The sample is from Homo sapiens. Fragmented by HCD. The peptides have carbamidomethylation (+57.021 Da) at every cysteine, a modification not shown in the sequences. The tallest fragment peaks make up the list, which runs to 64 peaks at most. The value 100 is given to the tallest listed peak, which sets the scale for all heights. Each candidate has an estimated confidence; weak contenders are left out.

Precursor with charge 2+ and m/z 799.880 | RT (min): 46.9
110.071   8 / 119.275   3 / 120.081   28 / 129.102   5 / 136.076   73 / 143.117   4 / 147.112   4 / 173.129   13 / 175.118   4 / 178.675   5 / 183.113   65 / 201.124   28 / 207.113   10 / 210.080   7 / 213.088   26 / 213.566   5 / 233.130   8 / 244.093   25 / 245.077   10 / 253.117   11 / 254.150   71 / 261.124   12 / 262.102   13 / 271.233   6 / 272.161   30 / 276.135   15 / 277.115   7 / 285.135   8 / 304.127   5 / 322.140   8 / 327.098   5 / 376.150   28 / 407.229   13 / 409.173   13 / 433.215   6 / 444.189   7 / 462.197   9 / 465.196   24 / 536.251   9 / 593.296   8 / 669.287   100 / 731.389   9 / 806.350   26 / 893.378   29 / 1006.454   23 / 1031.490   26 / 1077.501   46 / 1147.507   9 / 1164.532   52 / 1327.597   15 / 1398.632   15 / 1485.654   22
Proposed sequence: ISAYSALSHPYFQD (very high)
Modifications: none; Formula: C74H103N17O23; Monoisotopic mass: 1597.7413 Da; Share of listed intensity explained: 77%; Cleavages seen: 11 of 13; Protein: Cyclin-dependent kinase 6 (CDK6, Q00534); Location: 289-302; Taxon: Homo sapiens; Precursor neutral mass: 1597.745 Da; Order not fixed by the main ion series: P10-Y11, Q13-D14
Peak annotations: 669.287: y5, 136.076: imm Y, 254.150: b3-18, 183.113: b2-18, 1164.532: y10, 1077.501: y9, 272.161: b3, 893.378: y7, 201.124: b2, 120.081: imm F, 806.350: y6, 244.093: y2-18, 1006.454: y8, 1485.654: y13, 276.135: internal-FQ, 1398.632: y12, 1327.597: y11, 409.173: y3, 173.129: a2, 262.102: y2, 261.124: internal-PY, 245.077: y2-17, 1147.507: y10-17, 536.251: internal-PYFQ, 110.071: imm H, 593.296: b6, 322.140: internal-SAY, 233.130: internal-PY-28, 304.127: internal-SAY-18